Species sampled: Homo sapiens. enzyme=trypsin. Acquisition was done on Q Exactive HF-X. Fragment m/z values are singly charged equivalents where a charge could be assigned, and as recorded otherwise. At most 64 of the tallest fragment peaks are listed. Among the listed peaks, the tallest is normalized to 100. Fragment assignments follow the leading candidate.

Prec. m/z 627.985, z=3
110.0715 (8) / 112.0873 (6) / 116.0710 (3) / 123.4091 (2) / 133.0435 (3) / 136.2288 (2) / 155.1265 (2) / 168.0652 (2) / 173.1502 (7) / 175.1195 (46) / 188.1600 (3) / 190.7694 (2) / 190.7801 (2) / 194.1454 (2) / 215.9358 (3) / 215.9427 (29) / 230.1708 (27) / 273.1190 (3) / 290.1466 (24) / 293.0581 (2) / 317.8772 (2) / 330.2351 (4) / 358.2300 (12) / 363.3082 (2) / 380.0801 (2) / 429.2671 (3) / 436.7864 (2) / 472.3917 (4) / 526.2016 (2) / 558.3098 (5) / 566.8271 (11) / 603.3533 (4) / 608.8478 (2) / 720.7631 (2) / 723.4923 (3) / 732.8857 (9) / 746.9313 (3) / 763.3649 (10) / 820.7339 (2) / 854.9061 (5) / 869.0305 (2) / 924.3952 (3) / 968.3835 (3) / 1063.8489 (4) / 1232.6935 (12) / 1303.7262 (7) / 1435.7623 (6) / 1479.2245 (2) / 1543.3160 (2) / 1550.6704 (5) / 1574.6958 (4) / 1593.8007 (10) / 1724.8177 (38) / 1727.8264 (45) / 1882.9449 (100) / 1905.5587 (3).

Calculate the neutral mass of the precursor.
It is 1880.933 Da, since (m/z − 1.00728) × 3 gives that value.

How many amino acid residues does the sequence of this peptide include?
12 residues.

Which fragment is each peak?
175.1195 y1, 290.1466 y2, 358.2300 b1, 429.2671 b2, 558.3098 b3, 1232.6935 b7, 1303.7262 b8, 273.1190 y2-NH3, 330.2351 a1, 112.0873 immonium R-NH3, 133.0435 immonium C(cam), 230.1708 whole tag

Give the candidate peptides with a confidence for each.
[+229.1629]-QAEK[+229.1629]SETAC[+57.0215]EDR
Assignment confidence: confident
Other contenders: -

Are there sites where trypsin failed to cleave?
The sequence shows 1: after K4.

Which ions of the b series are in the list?
b1, b2, b3, b7 and b8.

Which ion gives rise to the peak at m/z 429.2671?
The peak at m/z 429.2671 comes from b2, that is, the first 2 residues (QA), charge 1+.

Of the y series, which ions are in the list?
y1 and y2.